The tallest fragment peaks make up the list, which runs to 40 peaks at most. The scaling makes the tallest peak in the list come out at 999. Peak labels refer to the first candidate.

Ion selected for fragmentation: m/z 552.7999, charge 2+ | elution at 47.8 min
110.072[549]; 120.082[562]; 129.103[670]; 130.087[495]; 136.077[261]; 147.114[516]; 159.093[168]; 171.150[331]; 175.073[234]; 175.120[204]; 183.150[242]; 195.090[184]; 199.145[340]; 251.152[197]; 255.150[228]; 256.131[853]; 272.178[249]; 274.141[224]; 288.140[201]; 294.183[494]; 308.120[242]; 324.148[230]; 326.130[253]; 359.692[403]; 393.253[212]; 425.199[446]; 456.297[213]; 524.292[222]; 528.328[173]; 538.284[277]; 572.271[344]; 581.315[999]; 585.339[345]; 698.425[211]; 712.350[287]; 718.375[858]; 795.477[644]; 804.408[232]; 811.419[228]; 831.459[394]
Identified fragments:
718.375 → y6
256.131 → b3-H2O
129.103 → y1-H2O
120.082 → imm(F)
110.072 → imm(H)
147.114 → y1
130.087 → y1-NH3
294.183 → y2
425.199 → internal-HGMV
359.692 → y6++
831.459 → y7
712.350 → b7
326.130 → internal-HGM
175.073 → b2
811.419 → b8
274.141 → b3
524.292 → b5
393.253 → y3
288.140 → internal-GMV
251.152 → internal-LH
195.090 → internal-HG
Top candidate: SSVLHGMVFK
P(correct): 99%
Runners-up: none
Share of listed intensity explained: 59% | Bond coverage: 7 of 9 | From protein: T-complex protein 1 subunit theta (CCT8, P50990) | Protein positions: 215-224 | Protein's organism: Homo sapiens | Precursor neutral mass: 1103.585 Da | Order not fixed by the main ion series: G6-M7

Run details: Derived from Homo sapiens. Precursors were fragmented using HCD.